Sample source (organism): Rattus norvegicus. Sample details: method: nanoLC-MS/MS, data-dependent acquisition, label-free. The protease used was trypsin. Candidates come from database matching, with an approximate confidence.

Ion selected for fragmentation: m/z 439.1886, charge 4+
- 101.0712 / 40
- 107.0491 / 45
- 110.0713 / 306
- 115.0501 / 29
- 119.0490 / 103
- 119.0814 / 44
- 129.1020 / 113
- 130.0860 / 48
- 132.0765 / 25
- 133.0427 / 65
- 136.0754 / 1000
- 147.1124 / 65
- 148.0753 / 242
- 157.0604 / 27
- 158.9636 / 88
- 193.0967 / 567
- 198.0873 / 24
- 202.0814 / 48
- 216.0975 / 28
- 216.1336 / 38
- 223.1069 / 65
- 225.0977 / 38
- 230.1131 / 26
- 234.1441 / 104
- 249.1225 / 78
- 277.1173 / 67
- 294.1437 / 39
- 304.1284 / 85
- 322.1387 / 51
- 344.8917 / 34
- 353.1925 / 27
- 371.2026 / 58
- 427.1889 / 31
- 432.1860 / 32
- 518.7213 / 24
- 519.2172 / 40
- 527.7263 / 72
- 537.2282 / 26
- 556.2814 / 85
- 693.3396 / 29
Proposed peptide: [Carbamidomethyl]-YTQSYSNC[Carbamidomethyl]HGQHSK
How sure: medium, 70%
Alternatives: none in contention
Measured neutral mass: 1752.725 Da
Fragment matches:
ion	m/z
y1	147.1124
y2	234.1441
y3	371.2026
y5	556.2814
y6	693.3396
y7(2+)	427.1889
y9(2+)	527.7263
b2	322.1387
b4	537.2282
y1-H2O	129.1020
y1-NH3	130.0860
y2-H2O	216.1336
y3-H2O	353.1925
y9-H2O(2+)	518.7213
b2-H2O	304.1284
b3-H2O	432.1860
b4-H2O	519.2172
a1	193.0967
a2	294.1437
internal QS-H2O	198.0873
internal SN	202.0814
internal QS	216.0975
internal HS	225.0977
internal TQ	230.1131
immonium Q	101.0712
immonium H	110.0713
immonium C(cam)	133.0427
immonium Y	136.0754